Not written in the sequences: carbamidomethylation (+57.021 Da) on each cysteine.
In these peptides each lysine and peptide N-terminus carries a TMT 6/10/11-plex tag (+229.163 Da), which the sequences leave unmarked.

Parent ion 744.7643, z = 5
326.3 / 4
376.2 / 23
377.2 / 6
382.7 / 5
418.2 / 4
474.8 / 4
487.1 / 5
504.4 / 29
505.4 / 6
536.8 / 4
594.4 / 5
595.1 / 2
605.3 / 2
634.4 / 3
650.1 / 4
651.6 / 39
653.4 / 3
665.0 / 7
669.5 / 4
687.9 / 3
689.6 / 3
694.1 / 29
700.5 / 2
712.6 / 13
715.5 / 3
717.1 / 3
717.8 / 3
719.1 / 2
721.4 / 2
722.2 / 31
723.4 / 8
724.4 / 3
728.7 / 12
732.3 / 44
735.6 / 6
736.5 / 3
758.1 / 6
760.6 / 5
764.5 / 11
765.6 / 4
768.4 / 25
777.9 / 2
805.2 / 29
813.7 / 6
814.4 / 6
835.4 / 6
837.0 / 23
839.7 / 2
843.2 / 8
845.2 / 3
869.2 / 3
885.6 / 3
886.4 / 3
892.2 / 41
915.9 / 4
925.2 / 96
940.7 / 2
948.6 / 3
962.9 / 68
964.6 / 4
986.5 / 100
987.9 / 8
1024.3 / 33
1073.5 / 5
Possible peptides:
- IRLDETDDPDDYGDRESGCSFVLALM[Oxidation]QK | near certain, 99%
Modified residues: oxidation on M26 | Error: -0.2 ppm | Bonds covered: 7 of 27 | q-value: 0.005 | Taxon: Homo sapiens | Neutral mass: 3718.785 Da | Order not shown by the fragments: I1-F21
Ions assigned:
326.3 / 4 = ?
376.2 / 23 = y1
377.2 / 6 = y1 iso1
382.7 / 5 = ?
418.2 / 4 = ?
474.8 / 4 = ?
487.1 / 5 = ?
504.4 / 29 = y2
505.4 / 6 = y2 iso1
536.8 / 4 = ?
594.4 / 5 = ?
595.1 / 2 = ?
605.3 / 2 = ?
634.4 / 3 = ?
650.1 / 4 = ?
651.6 / 39 = y3
653.4 / 3 = ?
665.0 / 7 = ?
669.5 / 4 = ?
687.9 / 3 = ?
689.6 / 3 = ?
694.1 / 29 = ?
700.5 / 2 = ?
712.6 / 13 = b16^3 or y10-18^2
715.5 / 3 = ?
717.1 / 3 = ?
717.8 / 3 = ?
719.1 / 2 = ?
721.4 / 2 = ?
722.2 / 31 = ?
723.4 / 8 = ?
724.4 / 3 = ?
728.7 / 12 = ?
732.3 / 44 = ?
735.6 / 6 = ?
736.5 / 3 = ?
758.1 / 6 = ?
760.6 / 5 = ?
764.5 / 11 = y4
765.6 / 4 = y4 iso1
768.4 / 25 = ?
777.9 / 2 = ?
805.2 / 29 = ?
813.7 / 6 = ?
814.4 / 6 = ?
835.4 / 6 = y5
837.0 / 23 = ?
839.7 / 2 = ?
843.2 / 8 = ?
845.2 / 3 = ?
869.2 / 3 = ?
885.6 / 3 = ?
886.4 / 3 = ?
892.2 / 41 = b21^3
915.9 / 4 = ?
925.2 / 96 = b14^2 or b22^3
940.7 / 2 = ?
948.6 / 3 = y6
962.9 / 68 = b23^3
964.6 / 4 = ?
986.5 / 100 = b24^3
987.9 / 8 = ?
1024.3 / 33 = b25^3
1073.5 / 5 = ?

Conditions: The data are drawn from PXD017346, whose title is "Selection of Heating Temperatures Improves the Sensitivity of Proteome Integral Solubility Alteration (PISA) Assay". Sample: Homo sapiens. Sample details: material: cell line lysate. Peptides were generated by digestion with trypsin. Mass spectrometer: Orbitrap Fusion. Fragmentation method: CID. Fragments were measured at unit resolution, so match them within 0.5 m/z.